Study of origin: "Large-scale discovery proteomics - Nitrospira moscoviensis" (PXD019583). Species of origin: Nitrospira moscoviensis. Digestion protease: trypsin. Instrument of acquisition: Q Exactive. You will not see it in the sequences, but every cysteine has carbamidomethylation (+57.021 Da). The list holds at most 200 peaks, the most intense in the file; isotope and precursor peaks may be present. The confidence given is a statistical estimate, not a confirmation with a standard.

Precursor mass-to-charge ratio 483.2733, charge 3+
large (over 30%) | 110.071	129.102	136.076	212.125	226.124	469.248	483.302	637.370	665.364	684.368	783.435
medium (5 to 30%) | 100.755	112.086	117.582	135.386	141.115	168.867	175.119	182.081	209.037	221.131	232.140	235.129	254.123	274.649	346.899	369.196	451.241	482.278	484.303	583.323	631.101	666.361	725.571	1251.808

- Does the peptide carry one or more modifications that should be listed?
  No, nothing to report.

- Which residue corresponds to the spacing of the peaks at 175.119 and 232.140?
  Subtraction gives 57.021, which matches the residue mass of glycine (G) (57.021).

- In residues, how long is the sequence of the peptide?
  Length: 13 residues.

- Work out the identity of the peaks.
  [(175.119, "y1 +R"), (232.140, "y2 +G"), (369.196, "y3 +H"), (583.323, "y5 +TL"), (684.368, "y6 +T"), (783.435, "y7 +V"), (136.076, "b2^2 +RN"), (469.248, "b4 +PT"), (235.129, "b4^2"), (665.364, "b6 +PV"), (254.123, "b2-17"), (451.241, "b4-18"), (226.124, "b4-18^2"), (274.649, "b5-18^2"), (637.370, "a6"), (110.071, "immonium H"), (112.086, "immonium R-17"), (666.361, "b6 isotope")]

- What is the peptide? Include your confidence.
  RNPTPVVTTLHGR (confident)

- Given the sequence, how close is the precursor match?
  By calculation the m/z is 483.2758, which means an error of -5.2 ppm.

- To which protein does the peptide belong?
  Putative Glycosyl transferase, group 1 (NITMOv2_2509, A0A0K2GEB2), residues 105 to 117.